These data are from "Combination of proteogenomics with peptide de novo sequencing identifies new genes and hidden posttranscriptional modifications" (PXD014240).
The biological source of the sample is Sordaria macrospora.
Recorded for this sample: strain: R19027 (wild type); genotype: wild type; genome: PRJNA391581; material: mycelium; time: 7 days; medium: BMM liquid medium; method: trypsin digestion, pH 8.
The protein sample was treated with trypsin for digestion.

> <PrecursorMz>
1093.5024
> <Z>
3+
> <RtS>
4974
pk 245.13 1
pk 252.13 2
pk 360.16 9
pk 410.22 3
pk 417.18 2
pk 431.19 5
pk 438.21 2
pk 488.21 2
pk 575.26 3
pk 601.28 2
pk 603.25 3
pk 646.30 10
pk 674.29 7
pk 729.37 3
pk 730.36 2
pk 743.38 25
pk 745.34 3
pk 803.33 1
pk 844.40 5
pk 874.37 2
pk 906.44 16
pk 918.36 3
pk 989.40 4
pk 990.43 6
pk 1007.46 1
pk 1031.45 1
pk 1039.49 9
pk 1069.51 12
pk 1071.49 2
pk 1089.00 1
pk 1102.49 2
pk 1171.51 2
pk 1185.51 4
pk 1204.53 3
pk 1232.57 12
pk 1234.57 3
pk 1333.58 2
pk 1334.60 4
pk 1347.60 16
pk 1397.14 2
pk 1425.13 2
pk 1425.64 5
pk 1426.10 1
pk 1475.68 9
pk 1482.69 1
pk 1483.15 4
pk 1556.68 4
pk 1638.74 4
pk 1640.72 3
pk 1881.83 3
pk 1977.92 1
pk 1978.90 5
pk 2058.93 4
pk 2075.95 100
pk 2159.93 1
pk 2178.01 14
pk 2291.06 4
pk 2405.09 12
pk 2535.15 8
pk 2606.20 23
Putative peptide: APFDGWAEDITPPGWYKDYYYPNSQAAR (99%)
Formula: C154H204N36O45 | Monoisotopic mass: 3277.4781 Da | Error: +2.2 ppm | Matched intensity: 70% | Cleavages seen: 17 of 27 | Source protein: Bilirubin oxidase (SMACR_07604, A0A8S9A408) | Taxon: Sordaria macrospora
Assignments: 245.13 [PF internal] | 252.13 [PPG internal] | 360.16 [PFD internal] | 417.18 [PFDG internal] | 431.19 [b4] | 438.21 [PPGW internal] | 488.21 [b5] | 601.28 [PPGWY internal] | 603.25 [PFDGW internal] | 646.30 [a6] | 674.29 [b6] | 729.37 [PPGWYK internal] | 743.38 [y7] | 745.34 [b7] | 874.37 [b8] | 906.44 [y8] | 989.40 [b9] | 1069.51 [y9] | 1089.00 [y18++] | 1102.49 [b10] | 1185.51 [b11-H2O] | 1232.57 [y10] | 1347.60 [y11] | 1475.68 [y12] | 1638.74 [y13] | 1640.72 [b15] | 1881.83 [y15] | 1978.90 [y16] | 2058.93 [y17-NH3] | 2075.95 [y17] | 2405.09 [y20]